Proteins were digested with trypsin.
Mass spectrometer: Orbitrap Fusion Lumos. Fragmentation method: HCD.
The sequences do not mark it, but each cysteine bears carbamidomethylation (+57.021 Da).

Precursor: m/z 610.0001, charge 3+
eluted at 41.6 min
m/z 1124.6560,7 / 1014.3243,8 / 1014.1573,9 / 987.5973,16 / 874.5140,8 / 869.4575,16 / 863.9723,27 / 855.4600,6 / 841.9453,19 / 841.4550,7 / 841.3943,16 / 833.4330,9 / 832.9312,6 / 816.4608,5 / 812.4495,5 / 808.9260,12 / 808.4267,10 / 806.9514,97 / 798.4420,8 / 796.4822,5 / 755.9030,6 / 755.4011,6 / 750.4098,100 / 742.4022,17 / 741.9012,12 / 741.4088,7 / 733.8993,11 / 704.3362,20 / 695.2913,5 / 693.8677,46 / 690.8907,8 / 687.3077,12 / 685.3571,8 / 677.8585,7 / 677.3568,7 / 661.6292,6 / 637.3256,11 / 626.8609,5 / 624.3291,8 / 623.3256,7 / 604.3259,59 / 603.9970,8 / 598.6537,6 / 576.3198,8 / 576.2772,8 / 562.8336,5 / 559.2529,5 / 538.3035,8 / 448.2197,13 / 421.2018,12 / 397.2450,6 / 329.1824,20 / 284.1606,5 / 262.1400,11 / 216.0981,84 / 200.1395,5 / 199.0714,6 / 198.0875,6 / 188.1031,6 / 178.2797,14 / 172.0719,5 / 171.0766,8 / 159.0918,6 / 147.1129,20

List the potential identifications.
{"TNILLRYLHQQWDK": 0.99}

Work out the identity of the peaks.
  147.1129 y1
  159.0918 W immonium
  188.1031 a2
  198.0875 b2-H2O
  199.0714 b2-NH3
  216.0981 b2
  262.1400 y2
  329.1824 b3
  421.2018 y6²⁺
  448.2197 y3
  538.3035 y12³⁺
  559.2529 y4-NH3
  562.8336 b9²⁺
  576.2772 y4
  576.3198 y13³⁺
  603.9970 prec-H2O³⁺
  604.3259 prec-NH3³⁺
  626.8609 b10²⁺
  637.3256 y9²⁺
  685.3571 y10-NH3²⁺
  687.3077 y5-NH3
  690.8907 b11²⁺
  693.8677 y10²⁺
  704.3362 y5
  741.4088 y11-H2O²⁺
  741.9012 y11-NH3²⁺
  742.4022 y11-NH3²⁺ 13C
  750.4098 y11²⁺
  798.4420 y12-NH3²⁺
  806.9514 y12²⁺
  832.9312 b13-NH3²⁺
  833.4330 b13-NH3²⁺ 13C
  841.3943 y6
  855.4600 y13-NH3²⁺
  863.9723 y13²⁺
  874.5140 b7
  987.5973 b8
  1124.6560 b9